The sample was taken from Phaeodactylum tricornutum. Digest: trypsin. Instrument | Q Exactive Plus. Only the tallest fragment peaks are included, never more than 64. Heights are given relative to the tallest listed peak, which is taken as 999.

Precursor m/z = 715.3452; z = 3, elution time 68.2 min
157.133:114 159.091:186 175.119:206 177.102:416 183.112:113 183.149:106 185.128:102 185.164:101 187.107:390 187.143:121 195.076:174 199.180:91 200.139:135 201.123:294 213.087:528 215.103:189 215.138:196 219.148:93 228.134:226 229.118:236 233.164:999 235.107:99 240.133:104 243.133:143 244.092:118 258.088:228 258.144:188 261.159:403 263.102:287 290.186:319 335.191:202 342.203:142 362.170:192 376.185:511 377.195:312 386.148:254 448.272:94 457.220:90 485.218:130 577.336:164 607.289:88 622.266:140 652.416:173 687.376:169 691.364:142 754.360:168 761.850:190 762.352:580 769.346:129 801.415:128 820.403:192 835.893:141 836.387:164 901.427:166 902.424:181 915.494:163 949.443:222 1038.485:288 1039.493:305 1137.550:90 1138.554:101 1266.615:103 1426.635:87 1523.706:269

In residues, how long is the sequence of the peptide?
The peptide is 17 residues long.

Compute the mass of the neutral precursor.
Mass (neutral) 2143.014 Da, computed as (m/z − 1.00728) × 3.

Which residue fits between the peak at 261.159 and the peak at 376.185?
A gap of 115.026 fits aspartate (D), residue mass 115.027.

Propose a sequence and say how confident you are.
LFDVFPC(cam)QVHFFTETEK
Estimated probability: 99%

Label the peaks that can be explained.
607.29: y5, 754.36: y6, 901.43: y7, 1038.49: y8, 1137.55: y9, 761.85: y12++, 261.16: b2, 376.19: b3, 258.14: y2-H2O, 233.16: a2, 362.17: internal FDV, 386.15: internal PC(cam)Q, 485.22: internal PC(cam)QV, 769.35: internal PC(cam)QVHF, 902.42: y7 13C, 1039.49: y8 13C, 1138.55: y9 13C

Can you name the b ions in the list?
b2 and b3.

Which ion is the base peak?
Ion a2 is the peak at m/z 233.164: the first 2 residues (LF), charge 1+, minus CO.